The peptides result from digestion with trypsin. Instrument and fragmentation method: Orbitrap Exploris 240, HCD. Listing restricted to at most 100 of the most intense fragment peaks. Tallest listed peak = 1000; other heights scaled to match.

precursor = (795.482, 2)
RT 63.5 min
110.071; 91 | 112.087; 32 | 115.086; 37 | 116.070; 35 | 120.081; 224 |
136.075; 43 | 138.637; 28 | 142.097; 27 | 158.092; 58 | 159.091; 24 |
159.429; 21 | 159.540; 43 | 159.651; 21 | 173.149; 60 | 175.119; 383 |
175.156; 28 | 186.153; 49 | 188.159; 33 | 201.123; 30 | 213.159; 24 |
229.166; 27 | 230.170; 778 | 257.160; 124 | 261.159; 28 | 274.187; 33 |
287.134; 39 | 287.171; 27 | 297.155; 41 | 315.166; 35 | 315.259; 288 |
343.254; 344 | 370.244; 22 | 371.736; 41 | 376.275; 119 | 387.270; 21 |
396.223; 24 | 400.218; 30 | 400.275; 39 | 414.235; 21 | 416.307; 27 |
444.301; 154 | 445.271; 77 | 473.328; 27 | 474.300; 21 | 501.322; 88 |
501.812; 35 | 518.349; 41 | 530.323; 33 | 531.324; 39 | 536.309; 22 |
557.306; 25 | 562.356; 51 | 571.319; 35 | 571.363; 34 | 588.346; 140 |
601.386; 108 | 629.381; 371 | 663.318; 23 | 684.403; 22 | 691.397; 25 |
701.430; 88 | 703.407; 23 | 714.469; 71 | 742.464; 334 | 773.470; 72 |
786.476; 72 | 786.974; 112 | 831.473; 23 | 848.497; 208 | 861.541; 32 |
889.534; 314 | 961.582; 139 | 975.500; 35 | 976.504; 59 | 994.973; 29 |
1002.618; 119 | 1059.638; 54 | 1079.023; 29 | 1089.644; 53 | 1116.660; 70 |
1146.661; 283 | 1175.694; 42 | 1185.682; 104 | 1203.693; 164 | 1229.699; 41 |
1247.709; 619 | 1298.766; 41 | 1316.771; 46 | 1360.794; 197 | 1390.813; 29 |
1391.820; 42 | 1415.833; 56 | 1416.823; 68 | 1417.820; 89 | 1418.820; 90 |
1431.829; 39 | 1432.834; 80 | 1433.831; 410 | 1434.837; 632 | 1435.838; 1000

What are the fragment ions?
175.119 (y(1) +R); 274.187 (y(2) +V); 387.270 (y(3) +I); 474.300 (y(4) +S); 531.324 (y(5) +G); 588.346 (y(6) +G); 701.430 (y(7) +L); 848.497 (y(8) +F); 961.582 (y(9) +I); 1089.644 (y(10) +Q); 1146.661 (y(11) +G); 1247.709 (y(12) +T); 343.254 (b(1) +(tmt)-L); 444.301 (b(2) +T); 501.322 (b(3) +G); 629.381 (b(4) +Q); 742.464 (b(5) +I); 889.534 (b(6) +F); 1002.618 (b(7) +L); 1059.638 (b(8) +G); 1116.660 (b(9) +G); 1203.693 (b(10) +S); 1316.771 (b(11) +I); 1415.833 (b(12) +V); 158.092 (y(1)-NH3); 257.160 (y(2)-NH3); 370.244 (y(3)-NH3); 571.319 (y(6)-NH3); 684.403 (y(7)-NH3); 831.473 (y(8)-NH3); 1229.699 (y(12)-H2O); 1185.682 (b(10)-H2O); 1298.766 (b(11)-H2O); 315.259 (a(1)); 416.307 (a(2)); 473.328 (a(3)); 601.386 (a(4)); 714.469 (a(5)); 861.541 (a(6)); 1175.694 (a(10)); 786.476 (precursor-H2O++); 786.974 (precursor-NH3++); 201.123 (SI internal); 213.159 (IV internal); 261.159 (IF internal); 287.134 (TGQ internal); 315.166 (LGGS internal); 400.218 (TGQI internal); 112.087 (imm. R-NH3); 120.081 (imm. F); 230.170 (whole tag)

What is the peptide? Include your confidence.
(tmt)-LTGQIFLGGSIVR
Confidence: 0.99
Alternatives: none close